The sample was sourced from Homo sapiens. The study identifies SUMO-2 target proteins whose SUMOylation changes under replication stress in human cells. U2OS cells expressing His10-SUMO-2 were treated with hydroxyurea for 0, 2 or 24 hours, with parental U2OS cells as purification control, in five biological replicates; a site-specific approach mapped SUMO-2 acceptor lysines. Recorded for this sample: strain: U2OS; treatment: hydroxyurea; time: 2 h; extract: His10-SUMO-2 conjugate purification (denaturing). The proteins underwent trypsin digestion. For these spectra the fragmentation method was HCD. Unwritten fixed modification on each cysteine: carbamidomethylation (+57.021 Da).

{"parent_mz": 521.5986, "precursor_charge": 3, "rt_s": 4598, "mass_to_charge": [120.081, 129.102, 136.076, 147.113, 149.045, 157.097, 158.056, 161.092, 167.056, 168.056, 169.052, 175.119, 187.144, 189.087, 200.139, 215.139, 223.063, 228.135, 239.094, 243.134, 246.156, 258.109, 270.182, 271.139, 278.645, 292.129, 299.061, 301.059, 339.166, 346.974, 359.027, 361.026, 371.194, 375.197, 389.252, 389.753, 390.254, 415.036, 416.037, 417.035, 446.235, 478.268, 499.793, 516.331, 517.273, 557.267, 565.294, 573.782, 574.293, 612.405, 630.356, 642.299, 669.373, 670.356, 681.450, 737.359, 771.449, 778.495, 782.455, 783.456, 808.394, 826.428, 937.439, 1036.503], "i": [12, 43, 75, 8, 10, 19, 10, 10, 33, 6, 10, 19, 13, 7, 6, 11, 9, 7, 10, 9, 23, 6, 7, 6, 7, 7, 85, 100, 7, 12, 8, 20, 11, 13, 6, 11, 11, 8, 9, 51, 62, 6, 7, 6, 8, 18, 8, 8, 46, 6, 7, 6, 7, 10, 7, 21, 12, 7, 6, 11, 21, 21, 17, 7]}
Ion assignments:
* 175.119 = y1 +R
* 246.156 = y2 +A
* 375.197 = y3 +E
* 446.235 = y4 +A
* 574.293 = y5 +Q
* 737.359 = y6 +Y
* 808.394 = y7 +A
* 937.439 = y8 +E
* 1036.503 = y9 +V
* 157.097 = b2 +GV
* 270.182 = b3 +L
* 826.428 = b8
* 557.267 = y5-NH3
* 278.645 = y5-H2O++
* 573.782 = y10-H2O++
* 129.102 = a2
* 371.194 = int(LEQ)
* 136.076 = immonium Y
Call: GVLEQVEAYQAEAR 99%
Formula: C67H107N19O24 | Mass error: +0.2 ppm | Share of listed intensity explained: 41% | Bond coverage: 11 of 13 | Precursor neutral mass: 1561.774 Da